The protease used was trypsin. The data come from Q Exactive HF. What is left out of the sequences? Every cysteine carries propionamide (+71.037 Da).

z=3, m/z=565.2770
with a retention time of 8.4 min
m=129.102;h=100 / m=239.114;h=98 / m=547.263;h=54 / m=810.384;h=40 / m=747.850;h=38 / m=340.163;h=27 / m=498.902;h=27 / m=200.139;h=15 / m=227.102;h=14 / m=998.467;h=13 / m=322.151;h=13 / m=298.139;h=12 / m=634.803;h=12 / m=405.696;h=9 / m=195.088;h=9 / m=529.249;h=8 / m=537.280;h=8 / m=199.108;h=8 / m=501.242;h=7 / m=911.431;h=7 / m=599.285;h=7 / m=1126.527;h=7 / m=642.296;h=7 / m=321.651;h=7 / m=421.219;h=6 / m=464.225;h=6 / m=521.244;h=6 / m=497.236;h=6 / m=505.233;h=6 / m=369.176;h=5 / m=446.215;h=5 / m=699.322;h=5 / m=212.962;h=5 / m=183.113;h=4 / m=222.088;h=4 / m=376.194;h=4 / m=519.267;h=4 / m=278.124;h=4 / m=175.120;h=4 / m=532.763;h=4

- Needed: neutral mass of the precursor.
  The calculation (m/z − 1.00728) × 3 returns 1692.809 Da.

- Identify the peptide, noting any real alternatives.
  AKPEAAQSTPAHENSR
Match confidence: fairly confident, 90%
Competing matches: none close

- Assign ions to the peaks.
  y1: 175.120
y3: 376.194
y4: 505.233
y5: 642.296
y5++: 321.651
y7: 810.384
y7++: 405.696
y8: 911.431
y9: 998.467
y10: 1126.527
y11++: 599.285
y12++: 634.803
y13++: 699.322
y14++: 747.850
y14+++: 498.902
b2: 200.139
b2-NH3: 183.113
int PEA: 298.139
int PEAA: 369.176
int PEAAQ: 497.236